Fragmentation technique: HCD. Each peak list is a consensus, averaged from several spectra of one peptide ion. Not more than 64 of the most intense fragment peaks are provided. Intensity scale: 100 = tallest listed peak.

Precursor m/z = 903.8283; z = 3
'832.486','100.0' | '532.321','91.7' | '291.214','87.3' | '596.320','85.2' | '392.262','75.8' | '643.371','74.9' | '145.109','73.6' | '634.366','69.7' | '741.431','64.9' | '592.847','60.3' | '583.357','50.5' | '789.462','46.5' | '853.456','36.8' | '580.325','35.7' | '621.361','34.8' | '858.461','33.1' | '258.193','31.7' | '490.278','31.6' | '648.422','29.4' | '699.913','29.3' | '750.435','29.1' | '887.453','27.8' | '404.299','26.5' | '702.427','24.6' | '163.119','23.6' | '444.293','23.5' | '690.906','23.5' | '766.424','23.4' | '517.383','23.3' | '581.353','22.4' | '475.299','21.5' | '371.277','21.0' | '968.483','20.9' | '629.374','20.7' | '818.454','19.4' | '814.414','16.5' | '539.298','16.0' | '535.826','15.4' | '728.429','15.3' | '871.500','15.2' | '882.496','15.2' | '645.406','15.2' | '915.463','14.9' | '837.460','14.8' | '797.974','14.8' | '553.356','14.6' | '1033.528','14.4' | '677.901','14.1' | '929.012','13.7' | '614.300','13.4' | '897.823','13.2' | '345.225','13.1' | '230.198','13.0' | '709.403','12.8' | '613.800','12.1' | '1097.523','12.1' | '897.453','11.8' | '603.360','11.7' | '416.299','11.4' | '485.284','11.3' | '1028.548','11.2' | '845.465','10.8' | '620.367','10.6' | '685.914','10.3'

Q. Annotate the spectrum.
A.
291.214 y1 +K[+144.1021]
392.262 y2 +T
539.298 y3 +M[+15.9949]
596.320 y4 +G
709.403 y5 +I
766.424 y6 +G
853.456 y7 +S
968.483 y8 +D
1097.523 y9 +E
258.193 b1 +[+144.1021]-I
371.277 b2 +I
583.357 b4 +PD
535.826 b7²⁺ +K[+144.1021]TN
592.847 b8²⁺ +N
643.371 b9²⁺ +T
699.913 b10²⁺ +L
750.435 b11²⁺ +T
871.500 b13²⁺ +IE
929.012 b14²⁺ +D
475.299 y3-CH4SO
532.321 y4-CH4SO
645.406 y5-CH4SO
702.427 y6-CH4SO
789.462 y7-CH4SO
1033.528 y9-CH4SO
634.366 b9-H2O²⁺
690.906 b10-H2O²⁺
741.431 b11-H2O²⁺
797.974 b12-H2O²⁺
230.198 a1
882.496 p-CH4SO³⁺
897.823 p-H2O³⁺
485.284 internal-PDK[+144.1021]
814.414 internal-PDK[+144.1021]TNN
145.109 cleaved tag

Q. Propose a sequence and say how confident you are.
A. [+144.1021]-IIPDK[+144.1021]TNNTLTIEDSGIGM[+15.9949]TK[+144.1021] - secure